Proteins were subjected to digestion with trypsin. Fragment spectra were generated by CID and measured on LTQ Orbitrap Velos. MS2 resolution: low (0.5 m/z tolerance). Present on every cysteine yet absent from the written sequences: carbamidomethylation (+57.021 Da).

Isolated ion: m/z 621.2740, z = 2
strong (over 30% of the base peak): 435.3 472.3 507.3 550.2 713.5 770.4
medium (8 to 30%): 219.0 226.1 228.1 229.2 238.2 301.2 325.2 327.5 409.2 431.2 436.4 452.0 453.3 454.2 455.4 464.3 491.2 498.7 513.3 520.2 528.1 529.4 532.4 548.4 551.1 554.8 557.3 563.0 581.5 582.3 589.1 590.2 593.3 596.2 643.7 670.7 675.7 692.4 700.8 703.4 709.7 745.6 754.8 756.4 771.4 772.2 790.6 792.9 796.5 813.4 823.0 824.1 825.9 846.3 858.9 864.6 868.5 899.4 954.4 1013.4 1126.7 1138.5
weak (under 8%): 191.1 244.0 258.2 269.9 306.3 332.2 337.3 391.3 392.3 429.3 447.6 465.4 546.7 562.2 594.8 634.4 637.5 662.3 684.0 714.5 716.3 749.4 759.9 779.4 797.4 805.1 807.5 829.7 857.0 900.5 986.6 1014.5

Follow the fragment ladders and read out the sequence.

With m/z 621.2740 and charge 2+, the precursor has a neutral mass of 1240.533 Da.

y series, read from the C-terminus, starting from water plus a proton (19.018):
y? 435.3: +416.3 = a gap, left open
y? 550.2: +114.9 = D
y? 713.5: +163.3 = Y
y? 770.4: +56.9 = G
y? 899.4: +129.0 = E
y? 1013.4: +114.0 = N
y? 1126.7: +113.3 = L/I
Delta mass, final y ion to intact peptide (MH+): 114.8 = D

Here is the b series, read from the N-terminus and starting from a proton (1.007):
b2 229.2: +228.2 = possibly D + L/I, or E + V, or M + P, or N + N
b4 472.3: +243.1 = possibly D + K/Q, or E + N, or G + W, or R + S
b5 529.4: +57.1 = G
b6 692.4: +163.0 = Y
b7 807.5: +115.1 = D
Beyond the last b ion, up to the whole peptide (MH+, less water): 416.0 = a gap, left open

Partial sequence: DLNEGYD[416.3]. I and L are not distinguished.

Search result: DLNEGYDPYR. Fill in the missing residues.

416.3 Da is PYR, whose residues add up to 416.217.
Its calculated mass is 1240.536 Da, and the precursor gives 1240.533.

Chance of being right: 99%
Assigned peaks: 435.3 y3, 550.2 y4, 713.5 y5, 770.4 y6, 899.4 y7, 1013.4 y8, 507.3 y8^2, 1126.7 y9, 229.2 b2, 472.3 b4, 529.4 b5, 692.4 b6, 807.5 b7, 325.2 b3-H2O, 454.2 b4-H2O, 779.4 a7, 436.4 y3+i, 551.1 y4+i, 714.5 y5+i, 771.4 y6+i, 900.5 y7+i, 1014.5 y8+i